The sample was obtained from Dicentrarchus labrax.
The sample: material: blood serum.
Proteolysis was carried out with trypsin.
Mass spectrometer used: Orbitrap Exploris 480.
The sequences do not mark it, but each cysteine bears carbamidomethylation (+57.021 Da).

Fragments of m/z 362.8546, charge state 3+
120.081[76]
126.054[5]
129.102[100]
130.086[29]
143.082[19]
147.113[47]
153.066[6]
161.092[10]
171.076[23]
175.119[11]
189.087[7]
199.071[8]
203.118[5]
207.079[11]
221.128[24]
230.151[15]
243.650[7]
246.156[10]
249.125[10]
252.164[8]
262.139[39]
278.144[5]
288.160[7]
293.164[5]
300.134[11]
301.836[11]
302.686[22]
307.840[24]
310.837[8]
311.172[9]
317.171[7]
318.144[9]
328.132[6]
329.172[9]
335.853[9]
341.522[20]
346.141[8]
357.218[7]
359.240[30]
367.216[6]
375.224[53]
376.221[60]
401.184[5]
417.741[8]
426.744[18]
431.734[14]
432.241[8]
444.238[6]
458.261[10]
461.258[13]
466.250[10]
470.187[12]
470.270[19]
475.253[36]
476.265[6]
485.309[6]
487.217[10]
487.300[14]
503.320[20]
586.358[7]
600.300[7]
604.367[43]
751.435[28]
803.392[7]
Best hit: M[+15.9949]STFTKLDK, 99%
PTMs: oxidation on M1; Elemental formula: C47H79N11O16S; Error: -0.7 ppm; Explained intensity: 65%; Bond coverage: 7 of 8; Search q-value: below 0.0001; Observed mass: 1085.542 Da
Interpreted peaks:
ion	m/z
y1-H2O	129.102
immonium F	120.081
y6 2+	376.221
y3	375.224
y1	147.113
y5	604.367
y2	262.139
y1-NH3	130.086
y6	751.435
int(TF-CO)	221.128
b2-CH4SO	171.076
y5 2+	302.686
y4	503.320
prec-CH4SO 3+	341.522
y7 2+	426.744
int(TK)	230.151
y8-H2O 2+	461.258
a2	207.079
int(TKLD)	458.261
int(ST-CO)	161.092
int(TF)	249.125
y4 2+	252.164
y7-H2O 2+	417.741
y4-NH3 2+	243.650
int(ST)	189.087
y5-H2O	586.358
y6-H2O 2+	367.216
y4-H2O	485.309
Apparently also in the isolation window: KEDNLQLAR (3+, m/z 362.87): y1 175.119, y2 246.156, y3 359.240, b4 487.217, y4 487.300, b5 600.300